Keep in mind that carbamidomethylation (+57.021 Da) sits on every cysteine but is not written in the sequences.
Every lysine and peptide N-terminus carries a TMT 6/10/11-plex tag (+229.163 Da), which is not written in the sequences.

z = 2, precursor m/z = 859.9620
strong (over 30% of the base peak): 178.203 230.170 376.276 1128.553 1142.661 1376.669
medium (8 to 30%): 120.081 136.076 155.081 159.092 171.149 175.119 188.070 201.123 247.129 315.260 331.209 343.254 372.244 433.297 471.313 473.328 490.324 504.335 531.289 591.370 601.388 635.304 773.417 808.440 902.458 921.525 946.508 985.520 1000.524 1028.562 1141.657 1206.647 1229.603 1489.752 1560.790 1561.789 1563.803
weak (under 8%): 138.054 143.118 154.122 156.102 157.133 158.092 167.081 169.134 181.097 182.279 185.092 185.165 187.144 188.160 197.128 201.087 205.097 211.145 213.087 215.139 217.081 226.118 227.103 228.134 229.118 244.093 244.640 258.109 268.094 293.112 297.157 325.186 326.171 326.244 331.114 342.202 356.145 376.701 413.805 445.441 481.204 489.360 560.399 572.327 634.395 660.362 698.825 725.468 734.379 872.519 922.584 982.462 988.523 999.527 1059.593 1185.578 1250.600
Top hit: IFTPEELEAEVGR
Confidence: 99%
Also possible: none in contention
Chemical formula: C74[13C]4H124N17[15N]O25
Share of listed intensity explained: 34%
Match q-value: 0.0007
From protein: Heat shock 70 kDa protein 13 (Hspa13, Q8BM72)
Position in protein: 106-118
Protein's organism: Mus musculus
Annotation: y1 175.119, y3 331.209, y5 531.289, y7 773.417, y8 902.458, y10 1128.553, y11 1229.603, y12 1376.669, b1 343.254, b2 490.324, b3 591.370, b6 946.508, b7 1059.593, y1-NH3 158.092, a1 315.260, PEE internal 356.145, imm. F 120.081, tag ion 230.170

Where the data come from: Species: Mus musculus. Protease used: trypsin. The instrument in this experiment was Orbitrap Fusion Lumos; ions were fragmented by HCD.